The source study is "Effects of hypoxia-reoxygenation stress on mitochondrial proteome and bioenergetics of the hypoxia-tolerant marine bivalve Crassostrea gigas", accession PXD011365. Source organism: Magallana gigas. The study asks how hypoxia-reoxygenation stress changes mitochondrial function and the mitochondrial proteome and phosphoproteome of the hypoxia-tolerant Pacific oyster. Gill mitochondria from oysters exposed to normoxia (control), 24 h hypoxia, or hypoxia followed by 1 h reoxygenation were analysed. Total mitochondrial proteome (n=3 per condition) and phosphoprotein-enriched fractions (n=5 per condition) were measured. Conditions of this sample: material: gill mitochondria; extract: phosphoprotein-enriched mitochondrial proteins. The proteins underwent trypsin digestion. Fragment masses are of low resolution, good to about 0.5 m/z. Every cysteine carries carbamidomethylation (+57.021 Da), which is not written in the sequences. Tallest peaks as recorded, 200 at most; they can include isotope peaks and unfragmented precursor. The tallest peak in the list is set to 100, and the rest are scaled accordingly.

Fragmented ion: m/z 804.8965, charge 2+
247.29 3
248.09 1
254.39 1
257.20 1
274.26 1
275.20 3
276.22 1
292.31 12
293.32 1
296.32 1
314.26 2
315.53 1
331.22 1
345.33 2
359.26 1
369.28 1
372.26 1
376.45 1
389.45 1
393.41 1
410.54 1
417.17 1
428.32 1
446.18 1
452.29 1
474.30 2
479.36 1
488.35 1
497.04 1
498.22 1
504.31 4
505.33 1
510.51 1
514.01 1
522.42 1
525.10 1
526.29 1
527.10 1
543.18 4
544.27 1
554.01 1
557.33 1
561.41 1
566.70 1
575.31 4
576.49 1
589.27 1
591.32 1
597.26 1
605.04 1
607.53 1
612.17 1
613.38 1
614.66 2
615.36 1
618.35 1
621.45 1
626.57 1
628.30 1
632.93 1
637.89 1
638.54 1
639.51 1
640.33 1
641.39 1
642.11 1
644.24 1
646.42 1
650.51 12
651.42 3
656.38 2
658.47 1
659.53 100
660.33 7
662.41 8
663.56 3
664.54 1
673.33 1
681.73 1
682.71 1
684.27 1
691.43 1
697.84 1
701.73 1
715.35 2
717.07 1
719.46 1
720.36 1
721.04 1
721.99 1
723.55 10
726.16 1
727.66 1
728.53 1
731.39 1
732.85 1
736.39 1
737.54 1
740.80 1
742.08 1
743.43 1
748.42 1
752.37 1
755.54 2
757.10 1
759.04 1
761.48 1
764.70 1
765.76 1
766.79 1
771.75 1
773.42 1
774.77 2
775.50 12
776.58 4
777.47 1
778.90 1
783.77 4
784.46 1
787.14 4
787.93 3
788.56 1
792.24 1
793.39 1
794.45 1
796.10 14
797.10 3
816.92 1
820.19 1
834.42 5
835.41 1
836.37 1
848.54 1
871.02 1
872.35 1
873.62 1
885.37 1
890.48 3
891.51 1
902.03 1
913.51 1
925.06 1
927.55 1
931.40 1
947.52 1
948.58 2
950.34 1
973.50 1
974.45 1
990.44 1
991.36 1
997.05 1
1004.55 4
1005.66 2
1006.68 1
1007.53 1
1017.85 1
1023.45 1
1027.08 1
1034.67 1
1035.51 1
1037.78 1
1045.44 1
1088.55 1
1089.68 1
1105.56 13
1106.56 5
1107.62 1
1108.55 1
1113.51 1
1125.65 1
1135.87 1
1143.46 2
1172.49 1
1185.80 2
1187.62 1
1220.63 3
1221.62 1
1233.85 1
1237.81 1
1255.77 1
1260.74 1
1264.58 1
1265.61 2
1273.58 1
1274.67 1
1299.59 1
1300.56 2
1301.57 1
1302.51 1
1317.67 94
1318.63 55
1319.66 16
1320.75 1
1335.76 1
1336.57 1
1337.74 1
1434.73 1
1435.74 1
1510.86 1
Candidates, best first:
1) YKPDTNDLSTEAVR - almost certain
PTMs: none
Molecular formula: C68H109N19O26
Calculated monoisotopic mass: 1607.7791 Da
Explained intensity: 71%
Bond coverage: 10 of 13
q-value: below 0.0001
Residues the ladder does not order: E11-R14
Annotated peaks: 275.20 b2-NH3; 292.31 b2; 474.30 y4; 504.31 b4; 505.33 b4 isotope; 575.31 y5; 576.49 y5 isotope; 650.51 y12-H2O^2+; 659.53 y12^2+; 662.41 y6; 663.56 y6 isotope; 723.55 y13^2+; 775.50 y7; 776.58 y7 isotope; 796.10 p-H2O^2+; 834.42 b7; 835.41 b7 isotope; 890.48 y8; 891.51 y8 isotope; 1004.55 y9; 1005.66 y9 isotope; 1105.56 y10; 1106.56 y10 isotope; 1220.63 y11; 1221.62 y11 isotope; 1300.56 y12-NH3; 1301.57 y12-NH3 isotope; 1317.67 y12; 1318.63 y12 isotope